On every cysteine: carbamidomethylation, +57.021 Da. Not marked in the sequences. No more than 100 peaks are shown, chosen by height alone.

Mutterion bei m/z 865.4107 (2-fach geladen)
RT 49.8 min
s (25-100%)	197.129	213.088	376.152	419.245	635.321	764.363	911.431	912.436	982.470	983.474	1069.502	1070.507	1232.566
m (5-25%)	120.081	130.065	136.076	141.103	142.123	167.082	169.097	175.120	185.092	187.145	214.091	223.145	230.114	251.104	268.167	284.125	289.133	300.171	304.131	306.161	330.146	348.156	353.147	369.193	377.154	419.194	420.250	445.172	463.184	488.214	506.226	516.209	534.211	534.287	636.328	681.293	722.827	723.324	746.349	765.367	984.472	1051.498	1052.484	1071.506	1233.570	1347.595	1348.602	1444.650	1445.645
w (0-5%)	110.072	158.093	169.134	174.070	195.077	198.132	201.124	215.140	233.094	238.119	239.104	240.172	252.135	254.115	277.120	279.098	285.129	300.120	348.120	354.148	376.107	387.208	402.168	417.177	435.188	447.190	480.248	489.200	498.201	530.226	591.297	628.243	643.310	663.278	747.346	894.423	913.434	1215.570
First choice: LTAPDYSAFETDIMR, 0.99
Mods: none | Theoretical neutral mass: 1728.8029 Da | Error: +2.3 ppm | Explained intensity: 86% | Cleavages seen: 12 of 14 | Protein: Pre-mRNA-splicing factor SPF27 (BCAS2, O75934) | Species: Homo sapiens | Measured neutral mass: 1728.807 Da | Order not shown by the fragments: L1-T2, T11-D12
Fragment ions:
imm F 120.081
imm Y 136.076
internal AP-CO 141.103
y(1)-NH3 158.093
internal AP 169.097
y(1) 175.120
internal PD-CO 185.092
a(2) 187.145
b(2)-H2O 197.129
b(2)-H2O 13C 198.132
internal PD 213.088
internal PD 13C 214.091
b(2) 215.140
internal YS-H2O 233.094
internal YS 251.104
b(3)-H2O 268.167
internal FE 277.120
internal DY 279.098
internal APD 284.125
internal APD 13C 285.129
y(2)-NH3 289.133
y(2) 306.161
internal AFE-H2O 330.146
internal AFE 348.156
internal PDY 376.152
internal PDY 13C 377.154
y(3) 419.245
y(3) 13C 420.250
internal SAFE 435.188
internal APDY 447.190
internal PDYS 463.184
b(5)-H2O 480.248
y(5) 635.321
y(5) 13C 636.328
b(6)-H2O 643.310
internal PDYSAF 681.293
y(12)^2 722.827
y(12)^2 13C 723.324
y(6)-H2O 746.349
y(6)-H2O 13C 747.346
y(6) 764.363
y(6) 13C 765.367
y(7) 911.431
y(7) 13C 912.436
y(7) 13C2 913.434
y(8) 982.470
y(8) 13C 983.474
y(8) 13C2 984.472
y(9)-H2O 1051.498
y(9)-NH3 1052.484
y(9) 1069.502
y(9) 13C 1070.507
y(9) 13C2 1071.506
y(10) 1232.566
y(10) 13C 1233.570
y(11) 1347.595
y(11) 13C 1348.602
y(12) 1444.650
y(12) 13C 1445.645

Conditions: The analysed material came from Homo sapiens. Fragmentation type: HCD.